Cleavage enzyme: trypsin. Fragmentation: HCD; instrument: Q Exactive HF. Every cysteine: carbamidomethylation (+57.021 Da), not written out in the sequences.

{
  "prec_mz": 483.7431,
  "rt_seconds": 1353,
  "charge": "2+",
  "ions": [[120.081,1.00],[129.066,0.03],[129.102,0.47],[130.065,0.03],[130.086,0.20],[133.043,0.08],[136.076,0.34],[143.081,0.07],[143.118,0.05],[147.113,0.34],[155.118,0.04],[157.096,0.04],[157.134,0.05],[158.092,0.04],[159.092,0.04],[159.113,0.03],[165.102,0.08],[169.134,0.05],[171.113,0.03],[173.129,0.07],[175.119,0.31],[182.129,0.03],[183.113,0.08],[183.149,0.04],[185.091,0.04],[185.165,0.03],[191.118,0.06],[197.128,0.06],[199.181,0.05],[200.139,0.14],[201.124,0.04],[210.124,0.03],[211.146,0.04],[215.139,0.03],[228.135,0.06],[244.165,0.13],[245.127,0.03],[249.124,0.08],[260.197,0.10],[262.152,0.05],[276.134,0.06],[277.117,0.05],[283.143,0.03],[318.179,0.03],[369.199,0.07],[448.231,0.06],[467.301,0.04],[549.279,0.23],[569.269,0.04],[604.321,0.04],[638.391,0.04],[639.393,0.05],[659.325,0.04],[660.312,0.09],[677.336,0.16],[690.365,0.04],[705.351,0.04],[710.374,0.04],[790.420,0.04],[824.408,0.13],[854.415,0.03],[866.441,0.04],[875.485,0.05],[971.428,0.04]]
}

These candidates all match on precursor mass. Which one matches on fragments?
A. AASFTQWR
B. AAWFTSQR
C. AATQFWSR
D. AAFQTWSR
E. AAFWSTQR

Choice D (AAFQTWSR). The counts of b and y ions that match are 4 for A, 4 for B, 5 for C, 7 for D and 5 for E.

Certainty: firm, 99%
Ions assigned: y_1 175.119, y_2 262.152, y_3 448.231, y_4 549.279, y_5 677.336, y_6 824.408, b_2 143.081, y_1-17 158.092, y_2-17 245.127, y_5-18 659.325, y_5-17 660.312, Imm-F 120.081, Imm-W 159.092